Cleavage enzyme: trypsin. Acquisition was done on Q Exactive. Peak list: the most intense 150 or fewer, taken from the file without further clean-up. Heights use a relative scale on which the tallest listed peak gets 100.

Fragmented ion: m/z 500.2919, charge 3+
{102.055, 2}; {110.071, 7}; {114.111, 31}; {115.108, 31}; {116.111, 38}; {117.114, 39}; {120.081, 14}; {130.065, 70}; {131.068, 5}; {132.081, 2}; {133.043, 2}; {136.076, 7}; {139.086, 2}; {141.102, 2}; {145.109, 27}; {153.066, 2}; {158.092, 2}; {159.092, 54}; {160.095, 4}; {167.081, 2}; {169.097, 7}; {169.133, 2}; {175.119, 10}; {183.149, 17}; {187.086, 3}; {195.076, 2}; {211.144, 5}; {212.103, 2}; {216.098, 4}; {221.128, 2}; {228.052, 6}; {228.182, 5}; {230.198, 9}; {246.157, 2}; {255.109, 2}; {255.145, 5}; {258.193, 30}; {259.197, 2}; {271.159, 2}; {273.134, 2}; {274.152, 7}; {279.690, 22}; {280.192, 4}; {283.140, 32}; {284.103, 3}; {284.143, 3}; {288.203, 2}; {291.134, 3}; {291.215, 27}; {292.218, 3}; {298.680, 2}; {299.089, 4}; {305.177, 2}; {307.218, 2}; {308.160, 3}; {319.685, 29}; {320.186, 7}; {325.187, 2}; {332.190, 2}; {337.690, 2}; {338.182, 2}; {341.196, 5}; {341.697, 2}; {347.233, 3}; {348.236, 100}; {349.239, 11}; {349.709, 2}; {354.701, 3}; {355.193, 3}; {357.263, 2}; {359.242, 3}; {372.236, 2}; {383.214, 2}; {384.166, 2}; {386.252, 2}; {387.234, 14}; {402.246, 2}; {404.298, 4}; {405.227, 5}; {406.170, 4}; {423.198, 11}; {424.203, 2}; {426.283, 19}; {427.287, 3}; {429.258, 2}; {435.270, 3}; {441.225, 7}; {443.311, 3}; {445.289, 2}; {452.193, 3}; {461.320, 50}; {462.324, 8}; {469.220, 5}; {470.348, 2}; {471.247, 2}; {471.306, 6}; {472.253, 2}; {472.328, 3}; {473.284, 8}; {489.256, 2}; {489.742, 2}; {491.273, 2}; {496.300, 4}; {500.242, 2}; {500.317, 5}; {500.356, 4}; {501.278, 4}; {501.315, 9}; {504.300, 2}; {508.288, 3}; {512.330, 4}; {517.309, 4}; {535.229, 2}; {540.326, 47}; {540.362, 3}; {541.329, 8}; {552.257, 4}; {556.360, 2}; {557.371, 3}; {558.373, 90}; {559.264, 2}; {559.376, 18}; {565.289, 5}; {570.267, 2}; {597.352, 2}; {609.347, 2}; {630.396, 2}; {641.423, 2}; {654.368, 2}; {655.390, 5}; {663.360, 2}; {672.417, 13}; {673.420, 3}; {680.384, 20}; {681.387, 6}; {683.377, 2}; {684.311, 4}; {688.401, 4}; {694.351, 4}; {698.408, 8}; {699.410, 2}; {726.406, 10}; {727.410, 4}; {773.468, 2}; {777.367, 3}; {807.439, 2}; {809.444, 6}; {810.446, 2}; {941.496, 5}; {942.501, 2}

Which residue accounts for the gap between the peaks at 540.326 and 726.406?
Gap 186.080: tryptophan (W), residue mass 186.079.

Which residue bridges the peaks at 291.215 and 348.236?
The match is glycine (G): gap 57.021, residue mass 57.021.

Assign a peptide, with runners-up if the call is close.
(+144.10)-IPANWTNPLGK(+144.10), 0.99

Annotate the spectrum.
114.111 reporter | 115.108 reporter | 116.111 reporter | 117.114 reporter | 141.102 internal-PA-CO | 145.109 cleaved tag | 159.092 imm W | 160.095 imm W isotope | 169.097 internal-PA | 183.149 internal-PL-CO | 211.144 internal-PL | 212.103 internal-NP | 216.098 internal-TN | 230.198 a1 | 258.193 b1 | 259.197 b1 isotope | 279.690 y4^2+ | 280.192 y4^2+ isotope | 283.140 internal-PAN | 284.143 internal-PAN isotope | 291.215 y1 | 292.218 y1 isotope | 325.187 internal-NPL | 348.236 y2 | 349.239 y2 isotope | 387.234 y6^2+ | 426.283 b3 | 427.287 b3 isotope | 443.311 y3-H2O | 461.320 y3 | 462.324 y3 isotope | 469.220 internal-PANW | 512.330 a4 | 540.326 b4 | 540.362 y4-H2O | 541.329 b4 isotope | 558.373 y4 | 559.376 y4 isotope | 570.267 internal-PANWT | 655.390 y5-NH3 | 672.417 y5 | 673.420 y5 isotope | 684.311 internal-PANWTN | 698.408 a5 | 699.410 a5 isotope | 726.406 b5 | 727.410 b5 isotope | 773.468 y6 | 809.444 b6-H2O | 810.446 b6-H2O isotope | 941.496 b7 | 942.501 b7 isotope

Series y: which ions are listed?
y1, y2, y3, y4, y5 and y6.